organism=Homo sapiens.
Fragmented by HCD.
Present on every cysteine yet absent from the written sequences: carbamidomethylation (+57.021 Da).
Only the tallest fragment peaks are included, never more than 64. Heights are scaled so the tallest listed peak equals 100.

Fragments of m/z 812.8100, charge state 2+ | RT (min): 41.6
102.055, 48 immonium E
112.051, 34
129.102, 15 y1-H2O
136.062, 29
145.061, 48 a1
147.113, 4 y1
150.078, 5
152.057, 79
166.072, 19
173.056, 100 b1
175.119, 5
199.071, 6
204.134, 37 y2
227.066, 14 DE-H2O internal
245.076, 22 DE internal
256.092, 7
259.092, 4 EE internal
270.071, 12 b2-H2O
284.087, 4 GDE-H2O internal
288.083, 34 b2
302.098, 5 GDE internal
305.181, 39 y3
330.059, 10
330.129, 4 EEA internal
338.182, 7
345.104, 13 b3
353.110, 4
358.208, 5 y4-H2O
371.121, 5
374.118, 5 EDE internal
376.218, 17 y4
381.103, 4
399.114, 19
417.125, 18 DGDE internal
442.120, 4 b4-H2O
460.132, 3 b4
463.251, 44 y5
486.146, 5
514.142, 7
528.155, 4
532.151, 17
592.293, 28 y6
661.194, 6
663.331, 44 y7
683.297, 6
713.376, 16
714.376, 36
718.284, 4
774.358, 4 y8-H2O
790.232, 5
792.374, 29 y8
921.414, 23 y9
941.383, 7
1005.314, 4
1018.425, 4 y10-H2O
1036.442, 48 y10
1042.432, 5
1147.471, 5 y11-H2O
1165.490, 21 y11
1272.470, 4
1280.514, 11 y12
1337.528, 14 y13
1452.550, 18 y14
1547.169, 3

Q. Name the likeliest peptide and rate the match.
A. (carb)-EDGDEDEEAESATGK
Certainty: confident, 99%

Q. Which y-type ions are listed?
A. y1, y2, y3, y4, y5, y6, y7, y8, y9, y10, y11, y12, y13 and y14.